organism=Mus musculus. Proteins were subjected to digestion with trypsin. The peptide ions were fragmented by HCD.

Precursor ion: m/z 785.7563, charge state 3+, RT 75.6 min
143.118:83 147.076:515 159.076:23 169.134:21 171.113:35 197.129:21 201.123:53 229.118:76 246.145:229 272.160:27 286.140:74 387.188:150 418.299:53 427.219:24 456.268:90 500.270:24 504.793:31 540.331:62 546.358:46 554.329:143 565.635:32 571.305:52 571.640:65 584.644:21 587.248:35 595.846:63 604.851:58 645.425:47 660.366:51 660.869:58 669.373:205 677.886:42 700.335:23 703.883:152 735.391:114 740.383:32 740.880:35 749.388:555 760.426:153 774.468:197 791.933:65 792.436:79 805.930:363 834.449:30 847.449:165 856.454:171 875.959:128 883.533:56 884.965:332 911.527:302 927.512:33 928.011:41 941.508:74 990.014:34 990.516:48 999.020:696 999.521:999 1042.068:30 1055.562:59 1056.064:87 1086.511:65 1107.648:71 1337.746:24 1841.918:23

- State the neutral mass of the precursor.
  2354.247 Da, where the mass equals 3 times (m/z − 1.00728).

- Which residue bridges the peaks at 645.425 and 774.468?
  The gap comes to 129.043. The residue that fits is glutamate (E), residue mass 129.043.

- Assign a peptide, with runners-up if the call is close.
  [TMTpro]-LQVEHPVTEC[Carbamidomethyl]ITGLDLVQ, 0.99

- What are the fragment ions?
  143.118 → int(GL-CO)
147.076 → y1
159.076 → int(TG)
169.134 → int(PV-CO)
171.113 → int(GL)
197.129 → int(PV)
201.123 → int(VT)
229.118 → y2-NH3
246.145 → y2
272.160 → int(ITG)
286.140 → int(GLD)
387.188 → int(TGLD)
418.299 → b1
427.219 → int(PVTE)
456.268 → b5 2+
504.793 → b6 2+
546.358 → b2
554.329 → b7 2+
587.248 → int(PVTEC[Carbamidomethyl])
595.846 → b8-H2O 2+
604.851 → b8 2+
645.425 → b3
660.366 → b9-H2O 2+
660.869 → b9-H2O 2+ isotope
669.373 → b9 2+
700.335 → int(PVTEC[Carbamidomethyl]I)
740.383 → b10-H2O 2+
740.880 → b10-NH3 2+
749.388 → b10 2+
774.468 → b4
805.930 → b11 2+
847.449 → b12-H2O 2+
856.454 → b12 2+
875.959 → b13-H2O 2+
883.533 → a5
884.965 → b13 2+
911.527 → b5
941.508 → b14 2+
990.014 → b15-H2O 2+
990.516 → b15-NH3 2+
999.020 → b15 2+
999.521 → b15 2+ isotope
1055.562 → b16 2+
1056.064 → b16 2+ isotope
1107.648 → b7
1337.746 → b9

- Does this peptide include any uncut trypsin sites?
  There are none.

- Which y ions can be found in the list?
  y1 and y2.

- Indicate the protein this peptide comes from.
  Propionyl-CoA carboxylase alpha chain, mitochondrial (Pcca, Q91ZA3), residues 350 to 367.